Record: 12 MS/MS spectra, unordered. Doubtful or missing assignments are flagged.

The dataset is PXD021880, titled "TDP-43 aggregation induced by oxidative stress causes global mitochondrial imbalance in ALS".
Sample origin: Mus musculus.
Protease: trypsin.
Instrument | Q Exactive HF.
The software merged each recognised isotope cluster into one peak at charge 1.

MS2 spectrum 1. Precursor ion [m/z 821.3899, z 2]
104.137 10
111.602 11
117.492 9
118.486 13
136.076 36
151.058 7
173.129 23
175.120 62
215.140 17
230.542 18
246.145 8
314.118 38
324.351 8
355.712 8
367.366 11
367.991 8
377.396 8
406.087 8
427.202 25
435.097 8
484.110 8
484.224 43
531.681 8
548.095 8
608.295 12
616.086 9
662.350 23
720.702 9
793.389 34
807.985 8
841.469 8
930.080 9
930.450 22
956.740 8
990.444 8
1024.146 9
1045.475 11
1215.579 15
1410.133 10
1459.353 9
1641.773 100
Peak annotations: 175.120: y1+, 314.118: b3+, 427.202: b4+, 484.224: b5+, 608.295: y11++, 662.350: y6+, 793.389: y7+, 930.450: y8+, 1045.475: y9+, 1215.579: y11+, 1641.773: parent+
Rank 1: (fo)-MGPLGLDHMASSIER
Certainty: 90%
Modified residues: formylation on the N-terminus

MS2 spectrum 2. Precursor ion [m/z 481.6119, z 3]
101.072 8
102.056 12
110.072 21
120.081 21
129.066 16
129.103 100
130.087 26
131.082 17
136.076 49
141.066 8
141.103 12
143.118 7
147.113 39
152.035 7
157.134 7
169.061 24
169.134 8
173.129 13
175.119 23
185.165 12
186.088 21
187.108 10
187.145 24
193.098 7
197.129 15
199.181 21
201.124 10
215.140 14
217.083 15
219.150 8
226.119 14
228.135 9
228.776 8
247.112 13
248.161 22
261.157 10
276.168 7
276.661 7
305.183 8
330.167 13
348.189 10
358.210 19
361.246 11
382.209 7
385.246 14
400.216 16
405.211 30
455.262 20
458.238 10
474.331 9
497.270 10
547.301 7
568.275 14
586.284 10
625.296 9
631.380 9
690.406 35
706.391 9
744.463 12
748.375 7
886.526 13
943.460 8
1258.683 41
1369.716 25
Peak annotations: 101.072: a2+, 102.056: immonium E, 129.066: b2+, 129.103: y1-H2O+, 130.087: y1-NH3+, 147.113: y1+, 568.275: b6-H2O+, 586.284: b6+, 631.380: y5+, 744.463: y6+
Rank 1: GAKAEEILEK(cam)GLK
Certainty: 20%
Other possibilities: GAKAEEILE(cam)KGLK (confidence 20%); other (confidence 60%)
Localization is not certain.

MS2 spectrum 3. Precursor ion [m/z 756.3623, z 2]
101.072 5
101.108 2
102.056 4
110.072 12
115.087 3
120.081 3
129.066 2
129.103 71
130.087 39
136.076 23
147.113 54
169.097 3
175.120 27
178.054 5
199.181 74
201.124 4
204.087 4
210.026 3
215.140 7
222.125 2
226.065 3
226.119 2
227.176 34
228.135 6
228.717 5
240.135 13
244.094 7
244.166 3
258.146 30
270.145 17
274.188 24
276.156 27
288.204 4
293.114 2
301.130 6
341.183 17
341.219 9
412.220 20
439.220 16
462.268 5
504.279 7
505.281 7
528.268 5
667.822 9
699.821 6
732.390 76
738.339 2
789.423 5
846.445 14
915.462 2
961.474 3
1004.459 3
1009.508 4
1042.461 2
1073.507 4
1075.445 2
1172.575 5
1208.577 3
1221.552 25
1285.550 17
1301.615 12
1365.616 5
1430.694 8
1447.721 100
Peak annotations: 101.072: immonium Q, 101.108: immonium K, 102.056: immonium E, 129.103: y1-H2O+, 130.087: y1-NH3+, 136.076: immonium Y, 147.113: y1+, 199.181: a2+, 227.176: b2+, 258.146: y2-H2O+, 276.156: y2+, 341.219: b3+, 439.220: y3+, 667.822: y10-CH4SO++, 699.821: y10++, 1009.508: b8-CH4SO+, 1042.461: y7+, 1073.507: b8+, 1172.575: b9-CH4SO+, 1221.552: y9-CH4SO+, 1285.550: y9+, 1301.615: b10-CH4SO+, 1365.616: b10+
Rank 1: ILNEM(ox)RD(cam)QYEK
Certainty: 65%
Other possibilities: other (confidence 35%)

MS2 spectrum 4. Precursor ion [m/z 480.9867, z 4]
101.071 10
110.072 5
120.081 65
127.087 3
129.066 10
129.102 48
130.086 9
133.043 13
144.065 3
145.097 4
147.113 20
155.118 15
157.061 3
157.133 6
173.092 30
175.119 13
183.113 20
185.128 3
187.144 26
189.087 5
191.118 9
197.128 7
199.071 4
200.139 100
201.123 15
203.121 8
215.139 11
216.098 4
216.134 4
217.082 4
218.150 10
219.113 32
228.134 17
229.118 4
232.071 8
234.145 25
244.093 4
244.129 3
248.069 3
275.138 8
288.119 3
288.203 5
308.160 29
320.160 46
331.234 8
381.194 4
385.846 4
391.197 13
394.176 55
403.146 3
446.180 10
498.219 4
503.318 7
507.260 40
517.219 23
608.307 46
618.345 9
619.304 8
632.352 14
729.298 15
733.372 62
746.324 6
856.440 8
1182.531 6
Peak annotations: none made
Rank 1: not identified

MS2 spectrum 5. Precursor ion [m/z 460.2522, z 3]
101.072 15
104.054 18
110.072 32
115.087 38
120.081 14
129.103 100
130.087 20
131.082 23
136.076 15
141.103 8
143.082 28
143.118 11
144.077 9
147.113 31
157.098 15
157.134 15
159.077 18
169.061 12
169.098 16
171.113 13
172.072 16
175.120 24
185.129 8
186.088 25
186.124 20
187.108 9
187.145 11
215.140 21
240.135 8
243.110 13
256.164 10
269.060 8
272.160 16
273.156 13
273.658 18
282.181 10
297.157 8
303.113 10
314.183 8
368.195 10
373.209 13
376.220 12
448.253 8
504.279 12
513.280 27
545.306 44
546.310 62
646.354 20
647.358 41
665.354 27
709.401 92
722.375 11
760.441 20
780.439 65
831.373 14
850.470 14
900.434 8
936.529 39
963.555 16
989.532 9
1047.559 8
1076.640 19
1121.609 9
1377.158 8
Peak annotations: 104.054: immonium M, 110.072: immonium H, 120.081: immonium F, 129.103: y1-H2O+, 130.087: y1-NH3+, 144.077: a2+, 147.113: y1+, 172.072: b2+, 303.113: b3+, 665.354: y5+, 850.470: y6+, 963.555: y7+, 1076.640: y8+
Rank 1: NGMILK(cam)PHFHK
Certainty: 50%
Other possibilities: NGMILKPH(cam)FHK (confidence 15%); NGMILKPHFH(cam)K (confidence 10%); other (confidence 25%)
Localization is not certain.

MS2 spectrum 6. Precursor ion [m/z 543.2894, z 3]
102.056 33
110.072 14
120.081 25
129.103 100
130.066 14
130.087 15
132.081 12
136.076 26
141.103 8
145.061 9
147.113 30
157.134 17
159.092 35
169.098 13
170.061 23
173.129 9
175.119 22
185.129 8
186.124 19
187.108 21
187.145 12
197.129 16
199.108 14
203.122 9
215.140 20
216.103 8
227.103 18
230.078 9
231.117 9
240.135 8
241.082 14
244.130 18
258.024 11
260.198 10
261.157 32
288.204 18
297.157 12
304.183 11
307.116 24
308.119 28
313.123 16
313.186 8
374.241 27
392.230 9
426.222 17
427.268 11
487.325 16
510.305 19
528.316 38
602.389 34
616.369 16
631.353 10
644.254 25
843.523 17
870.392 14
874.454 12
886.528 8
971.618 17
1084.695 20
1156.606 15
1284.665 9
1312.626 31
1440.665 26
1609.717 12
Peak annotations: 102.056: immonium E, 129.103: y1-H2O+, 130.087: y1-NH3+, 147.113: y1+, 244.130: y2-NH3+, 261.157: y2+, 297.157: b3-NH3+, 304.183: b6-H2O++, 313.186: b6++, 374.241: y3+, 427.268: b4+, 487.325: y4+, 510.305: b5-H2O+, 528.316: b5+, 616.369: y5+, 874.454: y7+
Rank 1: (cam)-GAKLTPEEEEILNK
Certainty: 45%
Other possibilities: GAK(cam)LTPEEEEILNK (confidence 30%); other (confidence 25%)
Localization is not certain.

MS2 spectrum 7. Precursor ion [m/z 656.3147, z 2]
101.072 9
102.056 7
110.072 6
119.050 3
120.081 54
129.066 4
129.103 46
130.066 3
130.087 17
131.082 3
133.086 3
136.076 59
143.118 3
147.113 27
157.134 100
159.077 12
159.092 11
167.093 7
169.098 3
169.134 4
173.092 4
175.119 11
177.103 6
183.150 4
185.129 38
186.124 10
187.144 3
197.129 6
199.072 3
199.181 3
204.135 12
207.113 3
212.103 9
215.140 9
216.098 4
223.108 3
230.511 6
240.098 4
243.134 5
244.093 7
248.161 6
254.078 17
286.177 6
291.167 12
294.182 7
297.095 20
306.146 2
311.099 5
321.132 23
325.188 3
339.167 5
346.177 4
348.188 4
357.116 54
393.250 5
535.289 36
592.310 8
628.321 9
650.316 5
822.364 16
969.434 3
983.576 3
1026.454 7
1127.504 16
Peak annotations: 120.081: immonium F, 129.103: y1-H2O+, 130.087: y1-NH3+, 131.082: TG-CO internal, 147.113: y1+, 157.134: a2+, 159.077: TG internal, 185.129: b2+, 186.124: y2-H2O+, 187.144: IT-CO internal, 197.129: IT-H2O internal, 204.135: y2+, 215.140: IT internal, 286.177: b3+, 291.167: y3+, 306.146: TGF internal, 325.188: b4-H2O+, 535.289: y5+, 650.316: y6+, 822.364: y7+, 969.434: y8+, 1026.454: y9+, 1127.504: y10+
Rank 1: AITGFD(cam)DPFSGK
Certainty: 75%
Other possibilities: other (confidence 25%)

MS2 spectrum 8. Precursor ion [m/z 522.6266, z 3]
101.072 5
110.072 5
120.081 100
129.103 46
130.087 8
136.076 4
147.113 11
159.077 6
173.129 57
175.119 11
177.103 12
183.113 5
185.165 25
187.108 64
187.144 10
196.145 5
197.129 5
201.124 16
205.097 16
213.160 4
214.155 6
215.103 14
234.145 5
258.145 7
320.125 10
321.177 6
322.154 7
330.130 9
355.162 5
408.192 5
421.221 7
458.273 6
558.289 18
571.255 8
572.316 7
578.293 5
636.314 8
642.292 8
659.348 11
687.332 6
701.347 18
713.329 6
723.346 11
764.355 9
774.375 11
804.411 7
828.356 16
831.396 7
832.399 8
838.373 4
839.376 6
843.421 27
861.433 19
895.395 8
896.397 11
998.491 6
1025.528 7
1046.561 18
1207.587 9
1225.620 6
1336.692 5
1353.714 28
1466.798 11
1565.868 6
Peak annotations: 101.072: immonium Q, 110.072: immonium H, 129.103: y1-H2O+, 130.087: y1-NH3+, 147.113: y1+, 185.165: a2+, 213.160: b2+, 234.145: y2+, 258.145: GIS internal, 321.177: y3+, 843.421: y8-H2O+, 861.433: y8+, 998.491: y9+, 1225.620: y11+, 1336.692: y12-NH3+, 1353.714: y12+, 1466.798: y13+, 1565.868: parent+
Rank 1: VLKQVHPD(cam)TGISSK
Certainty: 70%
Other possibilities: other (confidence 30%)

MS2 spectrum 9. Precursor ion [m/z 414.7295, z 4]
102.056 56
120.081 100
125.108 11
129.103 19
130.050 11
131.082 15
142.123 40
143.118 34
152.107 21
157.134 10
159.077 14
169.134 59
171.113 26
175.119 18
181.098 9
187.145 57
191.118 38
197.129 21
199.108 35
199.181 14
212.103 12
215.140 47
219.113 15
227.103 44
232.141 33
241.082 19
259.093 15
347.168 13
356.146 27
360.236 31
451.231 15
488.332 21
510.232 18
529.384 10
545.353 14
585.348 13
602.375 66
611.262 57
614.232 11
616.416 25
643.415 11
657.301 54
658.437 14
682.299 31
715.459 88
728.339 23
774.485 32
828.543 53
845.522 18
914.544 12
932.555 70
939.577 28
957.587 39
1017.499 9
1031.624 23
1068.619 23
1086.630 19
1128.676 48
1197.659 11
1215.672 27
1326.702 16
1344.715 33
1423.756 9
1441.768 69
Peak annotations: 102.056: immonium E, 175.119: y1+, 187.145: a2+, 197.129: b2-H2O+, 215.140: b2+, 356.146: PEE internal, 360.236: y2+, 488.332: y3+, 585.348: y4-NH3+, 602.375: y4+, 614.232: PEEEE internal, 715.459: y5+, 828.543: y6+, 939.577: y7-H2O+, 957.587: y7+, 1068.619: y8-H2O+, 1086.630: y8+, 1197.659: y9-H2O+, 1215.672: y9+, 1326.702: y10-H2O+, 1344.715: y10+, 1423.756: y11-H2O+, 1441.768: y11+
Rank 1: LTPEEEEILNKK(cam)R
Certainty: 70%
Other possibilities: other (confidence 30%)

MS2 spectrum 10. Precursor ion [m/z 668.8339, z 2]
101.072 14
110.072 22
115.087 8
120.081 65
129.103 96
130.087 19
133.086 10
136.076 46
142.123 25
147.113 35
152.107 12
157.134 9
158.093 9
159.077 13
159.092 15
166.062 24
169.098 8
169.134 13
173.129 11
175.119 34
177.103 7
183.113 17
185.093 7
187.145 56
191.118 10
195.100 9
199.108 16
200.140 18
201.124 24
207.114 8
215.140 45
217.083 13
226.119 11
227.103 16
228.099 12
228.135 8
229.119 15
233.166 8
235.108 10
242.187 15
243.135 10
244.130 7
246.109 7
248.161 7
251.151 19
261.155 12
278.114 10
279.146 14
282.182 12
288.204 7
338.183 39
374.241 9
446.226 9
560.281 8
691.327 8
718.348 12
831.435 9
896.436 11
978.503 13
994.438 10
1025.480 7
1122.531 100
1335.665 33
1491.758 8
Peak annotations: 129.103: y1-H2O+, 130.087: y1-NH3+, 147.113: y1+, 187.145: a2+, 215.140: b2+, 244.130: y2-NH3+, 261.155: y2+, 374.241: y3+, 896.436: y7+, 1025.480: y8+, 1122.531: y9+
Rank 1: LTPEEEEILNK and a sodium ion in place of a proton (+21.982 Da), position not fixed by the fragments
Certainty: 90%

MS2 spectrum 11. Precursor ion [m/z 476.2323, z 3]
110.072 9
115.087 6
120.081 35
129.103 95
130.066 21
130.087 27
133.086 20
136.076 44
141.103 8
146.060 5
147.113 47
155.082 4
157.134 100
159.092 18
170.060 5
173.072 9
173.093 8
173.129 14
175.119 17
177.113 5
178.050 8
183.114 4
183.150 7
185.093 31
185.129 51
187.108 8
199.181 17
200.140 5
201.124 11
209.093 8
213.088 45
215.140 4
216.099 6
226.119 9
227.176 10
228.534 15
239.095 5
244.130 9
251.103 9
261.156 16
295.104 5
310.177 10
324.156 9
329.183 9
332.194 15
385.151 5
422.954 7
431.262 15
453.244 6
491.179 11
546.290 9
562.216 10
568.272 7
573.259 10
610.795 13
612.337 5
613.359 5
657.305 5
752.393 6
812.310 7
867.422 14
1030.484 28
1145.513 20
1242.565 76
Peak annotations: 129.103: y1-H2O+, 130.087: y1-NH3+, 136.076: immonium Y, 147.113: y1+, 157.134: a2+, 185.093: PD-CO internal, 185.129: b2+, 213.088: PD internal, 244.130: y2-NH3+, 261.156: y2+, 332.194: y3+, 431.262: y4+, 546.290: y5+, 573.259: y10++, 657.305: y12++, 867.422: y8+, 1030.484: y9+, 1145.513: y10+, 1242.565: y11+
Rank 1: LAPDYDALDVANK with a sodium ion in place of a proton (+21.982 Da); the site is not settled
Certainty: 90%

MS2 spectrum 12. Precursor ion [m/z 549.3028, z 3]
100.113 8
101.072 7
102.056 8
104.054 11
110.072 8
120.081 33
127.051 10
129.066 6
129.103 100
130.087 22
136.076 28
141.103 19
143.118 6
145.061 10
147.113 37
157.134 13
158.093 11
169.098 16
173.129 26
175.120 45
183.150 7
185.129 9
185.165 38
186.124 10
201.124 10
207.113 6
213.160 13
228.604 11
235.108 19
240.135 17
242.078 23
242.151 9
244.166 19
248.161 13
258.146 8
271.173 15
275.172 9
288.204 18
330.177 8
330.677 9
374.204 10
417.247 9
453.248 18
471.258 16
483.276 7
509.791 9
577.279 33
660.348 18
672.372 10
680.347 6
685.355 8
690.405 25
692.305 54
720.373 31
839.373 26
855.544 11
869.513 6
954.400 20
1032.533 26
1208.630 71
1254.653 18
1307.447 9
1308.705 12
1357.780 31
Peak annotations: 101.072: immonium Q, 104.054: immonium M, 129.103: y1-H2O+, 130.087: y1-NH3+, 147.113: y1+, 258.146: y2-NH3+, 275.172: y2+, 330.177: a3+, 453.248: b4-H2O+, 471.258: b4+, 483.276: b9-H2O++, 685.355: b6+, 720.373: y7+, 1254.653: b12-H2O+
Rank 1: K(cam)GDIVDIKGMGTVQK
Certainty: 40%
Other possibilities: KGD(cam)IVDIKGMGTVQK (confidence 20%); (cam)-KGDIVDIKGMGTVQK (confidence 10%); other (confidence 30%)
Localization is not certain.